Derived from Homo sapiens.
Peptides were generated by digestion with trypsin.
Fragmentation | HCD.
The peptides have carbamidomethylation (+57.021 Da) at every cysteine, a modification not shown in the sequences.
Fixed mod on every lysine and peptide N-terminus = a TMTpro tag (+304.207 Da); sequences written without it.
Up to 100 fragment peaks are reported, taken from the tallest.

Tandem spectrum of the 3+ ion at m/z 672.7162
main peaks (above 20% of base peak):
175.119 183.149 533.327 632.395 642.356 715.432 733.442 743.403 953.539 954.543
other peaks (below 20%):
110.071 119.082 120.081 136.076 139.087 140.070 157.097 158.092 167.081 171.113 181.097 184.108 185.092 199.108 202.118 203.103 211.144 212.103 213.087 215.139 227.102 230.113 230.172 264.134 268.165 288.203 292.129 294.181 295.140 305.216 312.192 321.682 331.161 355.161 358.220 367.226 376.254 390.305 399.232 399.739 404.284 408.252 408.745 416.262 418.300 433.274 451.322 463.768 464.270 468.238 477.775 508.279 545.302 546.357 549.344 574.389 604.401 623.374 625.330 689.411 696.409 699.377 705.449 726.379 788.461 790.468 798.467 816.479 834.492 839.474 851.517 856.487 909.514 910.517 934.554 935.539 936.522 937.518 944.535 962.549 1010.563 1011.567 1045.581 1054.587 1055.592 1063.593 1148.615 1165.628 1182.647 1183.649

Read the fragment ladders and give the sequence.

Precursor m/z 672.7162, charge 3+, neutral mass 2015.127 Da.

y ladder as read from the C-terminus, with water plus a proton (19.018) as the base:
y1 175.119: +156.101 = R
y2 288.203: +113.084 = L/I
y3 416.262: +128.059 = Q
y4 545.302: +129.040 = E
y5 642.356: +97.054 = P
y6 743.403: +101.047 = T
y7 856.487: +113.084 = L/I
y8 953.539: +97.052 = P
y9 1054.587: +101.048 = T
y10 1182.647: +128.060 = Q
How far from the last y ion to MH+? 833.49 = a gap, left open

b series from the N-terminal end, starting value H+ (1.007):
b1 418.300: +417.293 = L/I with the terminal +304.21
b2 533.327: +115.027 = D
b3 632.395: +99.068 = V
b4 733.442: +101.047 = T
b5 834.492: +101.050 = T
b6 962.549: +128.057 = Q
b7 1063.593: +101.044 = T

Sequence matched: LDVTTQTPLTPEQLR (theoretical mass 2015.122 Da). The ladders do not distinguish L from I.

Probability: 0.99
Explained peaks:
y1-NH3	158.09
TP-CO internal	171.11
y1	175.12
TP-H2O internal	181.10
PL-CO internal	183.15
TT-H2O internal	185.09
TP internal	199.11
TQ-CO internal	202.12
TT internal	203.10
PL internal	211.14
TQ-H2O internal	212.10
LT internal	215.14
PE internal	227.10
TQ internal	230.11
y2	288.20
TPL-H2O internal	294.18
intact tag	305.22
TPL internal	312.19
y5++	321.68
TTQ internal	331.16
PEQ internal	355.16
a1	390.31
y3-NH3	399.23
y3	416.26
b1	418.30
b2	533.33
y4	545.30
a3	604.40
y5-NH3	625.33
b3	632.40
y5	642.36
a4	705.45
b4-H2O	715.43
y6-NH3	726.38
b4	733.44
y6	743.40
b5-H2O	816.48
b5	834.49
y7	856.49
a6	934.55
y8-H2O	935.54
y8-NH3	936.52
y8-NH3 13C	937.52
b6-H2O	944.54
y8	953.54
y8 13C	954.54
b6	962.55
b7-H2O	1045.58
y9	1054.59
y9 13C	1055.59
b7	1063.59
y10-NH3	1165.63
y10	1182.65
y10 13C	1183.65